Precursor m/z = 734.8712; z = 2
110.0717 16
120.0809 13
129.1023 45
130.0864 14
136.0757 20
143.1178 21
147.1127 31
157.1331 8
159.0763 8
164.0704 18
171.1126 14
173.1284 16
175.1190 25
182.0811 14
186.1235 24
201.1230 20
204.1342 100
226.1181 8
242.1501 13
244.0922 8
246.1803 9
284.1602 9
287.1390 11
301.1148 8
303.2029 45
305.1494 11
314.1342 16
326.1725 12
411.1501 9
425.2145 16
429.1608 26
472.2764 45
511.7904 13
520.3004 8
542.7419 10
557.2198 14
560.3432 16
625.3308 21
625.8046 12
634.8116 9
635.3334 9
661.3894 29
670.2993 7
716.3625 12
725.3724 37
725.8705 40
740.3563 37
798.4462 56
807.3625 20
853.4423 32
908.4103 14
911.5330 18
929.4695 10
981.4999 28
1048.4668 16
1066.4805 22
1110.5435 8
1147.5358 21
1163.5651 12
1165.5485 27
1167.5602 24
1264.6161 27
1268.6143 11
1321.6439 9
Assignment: LSTGEQLDSLSYR
Estimated probability: 90%
PTMs: none
Error: +5.0 ppm
Bonds covered: 9 of 12
Residues whose order the peaks leave open: L1-S2, S9-L10, S11-Y12
Peak annotations:
  136.0757 Imm-Y
  173.1284 a2
  175.1190 y1
  201.1230 b2
  284.1602 b3-H2O
  425.2145 y3
  625.3308 y5
  625.8046 y11-H2O²⁺
  634.8116 y11²⁺
  740.3563 y6
  853.4423 y7
  981.4999 y8
  1110.5435 y9
  1167.5602 y10
  1268.6143 y11

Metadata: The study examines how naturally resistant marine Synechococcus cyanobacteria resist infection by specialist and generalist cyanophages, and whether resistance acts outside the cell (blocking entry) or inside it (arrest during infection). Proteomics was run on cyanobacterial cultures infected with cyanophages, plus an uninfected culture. Sample details: organism: Synechococcus; treatment: uninfected. Proteins were subjected to digestion with trypsin. Acquisition details: instrument Q Exactive, fragmentation HCD.